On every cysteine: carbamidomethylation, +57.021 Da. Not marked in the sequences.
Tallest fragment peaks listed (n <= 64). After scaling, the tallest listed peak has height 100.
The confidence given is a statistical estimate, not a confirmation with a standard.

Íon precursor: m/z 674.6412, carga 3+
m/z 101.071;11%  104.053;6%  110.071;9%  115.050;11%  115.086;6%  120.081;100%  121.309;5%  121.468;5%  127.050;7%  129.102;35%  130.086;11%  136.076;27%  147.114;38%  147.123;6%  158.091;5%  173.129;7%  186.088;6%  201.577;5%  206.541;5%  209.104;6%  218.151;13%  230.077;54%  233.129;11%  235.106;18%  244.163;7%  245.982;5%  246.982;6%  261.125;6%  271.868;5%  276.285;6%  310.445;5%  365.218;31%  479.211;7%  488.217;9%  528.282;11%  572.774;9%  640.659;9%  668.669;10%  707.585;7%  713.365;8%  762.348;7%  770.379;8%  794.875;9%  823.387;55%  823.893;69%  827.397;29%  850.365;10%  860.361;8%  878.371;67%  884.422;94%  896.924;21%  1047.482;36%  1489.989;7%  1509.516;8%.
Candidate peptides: {"GGN(+0.98)FGGRSSGPYGGGGQYFAK": "99%"}
PTMs: deamidation on N3; Calculated mass: 2020.9028 Da; Intensity explained: 82%
What each peak is: 147.11: y1+, 218.15: y2+, 365.22: y3+, 528.28: y4+, 713.37: y6+, 770.38: y7+, 827.40: y8+, 884.42: y9+, 1047.48: y10+, 572.77: y11++, 794.88: y16++, 823.39: y17++, 896.92: y18++, 115.05: b2+, 230.08: b3+, 878.37: b10+, 488.22: b11++, 129.10: y1-H2O+, 130.09: y1-NH3+, 860.36: b10-H2O+, 479.21: b11-H2O++, 158.09: int(GQ-CO), 186.09: int(GQ), 233.13: int(PY-CO), 261.13: int(PY), 101.07: Imm-Q, 120.08: Imm-F, 136.08: Imm-Y, 823.89: y17++ isotope

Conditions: The sample comes from Homo sapiens. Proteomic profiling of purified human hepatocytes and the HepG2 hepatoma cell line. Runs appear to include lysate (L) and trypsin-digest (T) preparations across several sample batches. Protease used: trypsin. Precursors were fragmented using HCD.